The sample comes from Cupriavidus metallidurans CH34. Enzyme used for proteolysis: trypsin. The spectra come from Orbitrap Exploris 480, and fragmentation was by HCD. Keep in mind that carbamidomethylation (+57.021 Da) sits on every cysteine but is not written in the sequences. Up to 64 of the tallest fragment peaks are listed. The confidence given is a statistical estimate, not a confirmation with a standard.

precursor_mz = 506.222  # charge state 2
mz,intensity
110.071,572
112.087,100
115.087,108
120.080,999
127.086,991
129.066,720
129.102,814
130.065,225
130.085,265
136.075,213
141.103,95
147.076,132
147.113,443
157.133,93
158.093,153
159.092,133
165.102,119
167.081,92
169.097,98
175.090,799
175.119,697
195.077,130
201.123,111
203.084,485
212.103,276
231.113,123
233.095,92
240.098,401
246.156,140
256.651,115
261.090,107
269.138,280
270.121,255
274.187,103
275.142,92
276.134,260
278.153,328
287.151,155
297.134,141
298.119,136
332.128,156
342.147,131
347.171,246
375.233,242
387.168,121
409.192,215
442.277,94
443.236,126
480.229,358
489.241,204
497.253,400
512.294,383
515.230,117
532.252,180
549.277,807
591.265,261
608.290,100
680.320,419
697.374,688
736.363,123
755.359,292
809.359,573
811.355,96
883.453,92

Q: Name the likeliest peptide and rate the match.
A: AMEMPNYR
Conf.: 98%
Alternative assignments: -

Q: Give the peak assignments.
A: y1 (175.12); y4 (549.28); y4^2 (275.14); y5 (680.32); y6 (809.36); b2 (203.08); b3 (332.13); y1-17 (158.09); y4-17 (532.25); a2 (175.09); Imm-R-17 (112.09); Imm-Y (136.08)

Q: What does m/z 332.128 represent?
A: m/z 332.128 is due to b3, that is, the first 3 residues (AME), charge 1+.

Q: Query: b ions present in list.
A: b2 and b3.